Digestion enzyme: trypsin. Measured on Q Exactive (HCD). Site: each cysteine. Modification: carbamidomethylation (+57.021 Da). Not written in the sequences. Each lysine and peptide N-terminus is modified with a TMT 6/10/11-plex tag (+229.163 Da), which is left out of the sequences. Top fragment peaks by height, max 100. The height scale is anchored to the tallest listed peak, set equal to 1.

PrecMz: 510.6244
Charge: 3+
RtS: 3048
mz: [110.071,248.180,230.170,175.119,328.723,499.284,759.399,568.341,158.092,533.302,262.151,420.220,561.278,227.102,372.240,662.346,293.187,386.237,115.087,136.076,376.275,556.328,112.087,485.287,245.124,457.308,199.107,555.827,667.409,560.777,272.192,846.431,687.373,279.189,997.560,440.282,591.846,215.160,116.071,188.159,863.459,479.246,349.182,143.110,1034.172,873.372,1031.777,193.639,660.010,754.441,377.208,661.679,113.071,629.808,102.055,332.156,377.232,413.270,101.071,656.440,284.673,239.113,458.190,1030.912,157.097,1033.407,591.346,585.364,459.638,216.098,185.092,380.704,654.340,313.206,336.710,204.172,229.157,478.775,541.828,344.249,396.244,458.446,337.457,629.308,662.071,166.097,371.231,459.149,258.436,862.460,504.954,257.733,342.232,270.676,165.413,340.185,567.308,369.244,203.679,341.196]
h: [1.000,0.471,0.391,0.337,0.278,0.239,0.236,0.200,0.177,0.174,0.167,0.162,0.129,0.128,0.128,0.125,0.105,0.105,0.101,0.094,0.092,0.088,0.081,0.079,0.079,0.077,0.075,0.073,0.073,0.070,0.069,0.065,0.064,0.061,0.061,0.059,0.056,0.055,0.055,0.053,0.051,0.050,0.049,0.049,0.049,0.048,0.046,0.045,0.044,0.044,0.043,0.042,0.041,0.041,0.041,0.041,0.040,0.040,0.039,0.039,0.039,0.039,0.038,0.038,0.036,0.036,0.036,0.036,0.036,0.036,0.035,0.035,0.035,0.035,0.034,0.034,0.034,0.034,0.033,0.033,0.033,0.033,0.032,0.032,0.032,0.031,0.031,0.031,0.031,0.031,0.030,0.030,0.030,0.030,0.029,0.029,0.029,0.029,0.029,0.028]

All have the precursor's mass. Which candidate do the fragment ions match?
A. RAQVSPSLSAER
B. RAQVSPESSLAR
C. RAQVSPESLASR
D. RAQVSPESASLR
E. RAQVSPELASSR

Candidate E: RAQVSPELASSR. Count the b and y ions that match: 10 for A, 13 for B, 14 for C, 13 for D and 18 for E.

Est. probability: 0.99
Fragment annotation: 101.07 (imm(Q)), 102.06 (imm(E)), 112.09 (imm(R-NH3)), 158.09 (y1-NH3), 175.12 (y1), 193.64 (b1²⁺), 229.16 (b2²⁺), 230.17 (intact tag), 245.12 (y2-NH3), 262.15 (y2), 284.67 (b3-NH3²⁺), 293.19 (b3²⁺), 332.16 (y3-NH3), 340.19 (internal PEL), 349.18 (y3), 377.23 (b5-H2O²⁺), 386.24 (b5²⁺), 420.22 (y4), 440.28 (b2-NH3), 457.31 (b2), 499.28 (b7²⁺), 504.95 (prec-NH3³⁺), 533.30 (y5), 555.83 (b8²⁺), 556.33 (b8²⁺ 13C), 568.34 (b3-NH3), 585.36 (b3), 591.35 (b9²⁺), 662.35 (y6), 667.41 (b4-NH3), 754.44 (b5-NH3), 759.40 (y7), 846.43 (y8), 997.56 (b7)